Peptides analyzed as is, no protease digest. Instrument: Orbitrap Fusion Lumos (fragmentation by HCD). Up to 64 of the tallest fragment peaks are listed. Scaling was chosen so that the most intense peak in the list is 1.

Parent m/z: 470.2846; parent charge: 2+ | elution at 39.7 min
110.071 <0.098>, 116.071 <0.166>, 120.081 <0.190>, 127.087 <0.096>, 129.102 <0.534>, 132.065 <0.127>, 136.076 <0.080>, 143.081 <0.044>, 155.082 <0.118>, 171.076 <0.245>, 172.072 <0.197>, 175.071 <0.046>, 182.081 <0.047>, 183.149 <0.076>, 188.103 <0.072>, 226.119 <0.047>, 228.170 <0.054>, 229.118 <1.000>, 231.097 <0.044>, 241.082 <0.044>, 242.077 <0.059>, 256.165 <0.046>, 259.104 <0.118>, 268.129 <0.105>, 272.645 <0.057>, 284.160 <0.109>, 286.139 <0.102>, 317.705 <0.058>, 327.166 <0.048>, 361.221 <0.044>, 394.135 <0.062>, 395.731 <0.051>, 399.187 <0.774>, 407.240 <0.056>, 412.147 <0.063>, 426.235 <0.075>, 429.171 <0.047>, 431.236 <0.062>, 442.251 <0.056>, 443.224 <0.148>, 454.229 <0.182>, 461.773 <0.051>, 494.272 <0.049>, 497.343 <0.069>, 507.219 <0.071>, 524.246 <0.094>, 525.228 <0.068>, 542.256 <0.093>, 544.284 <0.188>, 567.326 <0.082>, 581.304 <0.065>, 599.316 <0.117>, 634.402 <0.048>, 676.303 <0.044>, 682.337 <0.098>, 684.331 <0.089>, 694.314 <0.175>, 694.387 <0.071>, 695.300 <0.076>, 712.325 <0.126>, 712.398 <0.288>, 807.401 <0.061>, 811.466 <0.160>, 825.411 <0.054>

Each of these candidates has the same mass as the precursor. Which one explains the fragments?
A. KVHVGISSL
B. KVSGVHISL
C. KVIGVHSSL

C
Totals of matched b and y ions: 6 for A, 4 for B and 9 for C.

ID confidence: very strong
Assignments: {"443.224": "y4", "599.316": "y6", "712.398": "y7", "811.466": "y8", "228.170": "b2", "497.343": "b5", "634.402": "b6", "317.705": "b6^2", "361.221": "b7^2", "581.304": "y6-H2O", "694.387": "y7-H2O", "395.731": "b8-H2O^2", "461.773": "parent-NH3^2", "110.071": "Imm-H"}